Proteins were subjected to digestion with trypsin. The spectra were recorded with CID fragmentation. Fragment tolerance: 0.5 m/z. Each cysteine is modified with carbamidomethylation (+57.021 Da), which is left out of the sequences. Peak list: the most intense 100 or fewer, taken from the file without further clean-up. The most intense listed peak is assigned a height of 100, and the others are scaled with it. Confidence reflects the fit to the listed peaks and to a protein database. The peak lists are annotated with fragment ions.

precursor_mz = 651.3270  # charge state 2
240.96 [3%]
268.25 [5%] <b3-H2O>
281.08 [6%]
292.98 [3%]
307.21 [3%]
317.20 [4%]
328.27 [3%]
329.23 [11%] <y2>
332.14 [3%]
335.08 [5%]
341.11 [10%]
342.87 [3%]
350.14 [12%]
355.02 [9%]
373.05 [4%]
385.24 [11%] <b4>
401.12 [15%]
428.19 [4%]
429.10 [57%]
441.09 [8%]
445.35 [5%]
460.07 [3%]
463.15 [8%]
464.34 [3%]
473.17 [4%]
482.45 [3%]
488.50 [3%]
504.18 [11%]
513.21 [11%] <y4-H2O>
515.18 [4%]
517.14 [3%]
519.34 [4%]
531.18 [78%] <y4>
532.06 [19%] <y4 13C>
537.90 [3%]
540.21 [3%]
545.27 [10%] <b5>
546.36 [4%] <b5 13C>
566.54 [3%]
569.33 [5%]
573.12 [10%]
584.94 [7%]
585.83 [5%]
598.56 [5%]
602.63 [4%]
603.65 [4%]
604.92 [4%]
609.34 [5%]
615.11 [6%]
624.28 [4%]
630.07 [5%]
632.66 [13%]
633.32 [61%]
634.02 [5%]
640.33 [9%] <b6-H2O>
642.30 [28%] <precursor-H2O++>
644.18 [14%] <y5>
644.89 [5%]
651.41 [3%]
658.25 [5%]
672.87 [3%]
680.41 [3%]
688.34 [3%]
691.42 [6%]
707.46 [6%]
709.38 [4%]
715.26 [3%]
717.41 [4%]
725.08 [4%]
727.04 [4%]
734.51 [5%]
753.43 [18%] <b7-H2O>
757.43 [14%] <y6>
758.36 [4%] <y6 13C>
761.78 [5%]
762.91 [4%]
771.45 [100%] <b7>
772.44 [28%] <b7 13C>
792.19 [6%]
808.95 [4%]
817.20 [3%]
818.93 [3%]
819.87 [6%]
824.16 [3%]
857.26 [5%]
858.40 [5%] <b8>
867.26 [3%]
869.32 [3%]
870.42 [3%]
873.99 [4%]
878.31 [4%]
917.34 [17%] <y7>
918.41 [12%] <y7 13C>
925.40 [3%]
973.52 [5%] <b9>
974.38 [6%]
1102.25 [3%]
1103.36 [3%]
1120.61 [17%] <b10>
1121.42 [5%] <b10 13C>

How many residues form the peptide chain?
Its length is 11 residues.

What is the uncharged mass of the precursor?
1300.639 Da, calculated as (m/z − 1.00728) × 2.

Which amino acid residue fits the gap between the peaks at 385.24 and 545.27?
The spacing of 160.03 matches cysteine (C) with carbamidomethylation, whose residue mass is 160.03.

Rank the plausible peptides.
ATLVCLISDFY
ID confidence: 99%